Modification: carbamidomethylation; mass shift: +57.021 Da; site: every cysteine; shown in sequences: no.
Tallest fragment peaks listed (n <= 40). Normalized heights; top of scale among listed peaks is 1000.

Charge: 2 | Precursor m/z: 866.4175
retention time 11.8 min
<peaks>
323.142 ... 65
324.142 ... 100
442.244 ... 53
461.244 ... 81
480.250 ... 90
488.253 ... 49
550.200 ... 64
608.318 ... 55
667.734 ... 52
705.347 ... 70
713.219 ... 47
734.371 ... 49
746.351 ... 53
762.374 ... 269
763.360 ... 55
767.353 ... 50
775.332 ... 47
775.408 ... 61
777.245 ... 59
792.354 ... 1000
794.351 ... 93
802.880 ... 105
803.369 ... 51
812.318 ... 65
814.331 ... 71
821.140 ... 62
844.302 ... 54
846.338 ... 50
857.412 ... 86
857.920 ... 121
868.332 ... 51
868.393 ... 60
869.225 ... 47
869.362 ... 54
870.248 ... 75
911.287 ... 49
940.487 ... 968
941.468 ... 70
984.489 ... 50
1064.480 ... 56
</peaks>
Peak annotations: y(3) at 461.244 | y(7) at 940.487 | y(12)²⁺ at 705.347 | y(13)²⁺ at 762.374 | b(3) at 323.142 | b(8) at 792.354 | b(8)-NH3 at 775.332 | parent-H2O²⁺ at 857.412 | int PRPE at 480.250 | parent-H2O²⁺ isotope at 857.920
ID: AHNPTGVDPRPEQWK
Confidence: 0.55
Also possible: nothing close
Measured neutral mass: 1730.820 Da

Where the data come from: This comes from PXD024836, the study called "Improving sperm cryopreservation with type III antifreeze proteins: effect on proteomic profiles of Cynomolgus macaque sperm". Sample details: organism: Macaca fascicularis; material: sperm. Protease for the digest: trypsin. The instrument in this experiment was timsTOF Pro.